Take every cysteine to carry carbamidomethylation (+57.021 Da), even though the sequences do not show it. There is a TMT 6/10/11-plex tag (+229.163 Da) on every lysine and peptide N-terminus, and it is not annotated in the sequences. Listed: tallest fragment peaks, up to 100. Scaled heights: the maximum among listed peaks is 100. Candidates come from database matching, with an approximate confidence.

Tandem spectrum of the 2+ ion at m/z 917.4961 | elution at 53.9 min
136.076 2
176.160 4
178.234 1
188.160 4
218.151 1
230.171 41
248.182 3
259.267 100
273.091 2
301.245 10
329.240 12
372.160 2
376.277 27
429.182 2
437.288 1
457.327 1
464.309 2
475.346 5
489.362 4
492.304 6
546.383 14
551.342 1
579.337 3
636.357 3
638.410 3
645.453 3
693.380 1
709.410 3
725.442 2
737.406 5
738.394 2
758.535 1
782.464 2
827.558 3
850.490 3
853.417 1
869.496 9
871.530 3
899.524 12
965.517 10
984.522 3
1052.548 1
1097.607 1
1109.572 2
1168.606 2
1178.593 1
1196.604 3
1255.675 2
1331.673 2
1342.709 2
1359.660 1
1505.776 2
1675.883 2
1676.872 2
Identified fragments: {"Imm-Y": 136.076, "cleaved tag": 230.171, "a1": 301.245, "b1": 329.240, "y1": 376.277, "a2": 464.309, "y2": 475.346, "b2": 492.304, "a3": 551.342, "b3": 579.337, "b4": 636.357, "y3": 638.410, "a5": 709.410, "y4": 725.442, "b5": 737.406, "y5": 782.464, "b6": 850.490, "y6": 869.496, "b7": 965.517, "y7": 984.522, "b8": 1052.548, "y8": 1097.607, "b9": 1109.572, "a10": 1168.606, "b10-H2O": 1178.593, "b10": 1196.604, "y10": 1255.675, "a11": 1331.673, "y11": 1342.709, "b11": 1359.660, "y12": 1505.776}
Proposed peptide: VYSGTLDSGSYVK
Est. probability: 90%
Could also be: none
PTMs: only the fixed ones | Chemical formula: C77[13C]8H134N16[15N]2O26 | Matched intensity: 50% | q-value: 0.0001 | Measured neutral mass: 1832.978 Da | Residues the ladder does not order: none

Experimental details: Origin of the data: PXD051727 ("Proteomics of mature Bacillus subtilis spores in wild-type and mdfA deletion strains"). Organism(s): Bacillus subtilis PY79. Spores lysed in 8 M urea, reduced with TCEP, alkylated with chloroacetamide, digested with LysC and trypsin, C18 desalted, TMT10plex labelled, high-pH reversed-phase fractionated into 8 fractions; nano-UPLC C18 with Orbitrap Fusion Lumos HCD data-dependent acquisition. The sample: strain: PY79; material: mature spores; extract: high pH reversed-phase peptide fraction; fraction: 4. The sample was digested using trypsin.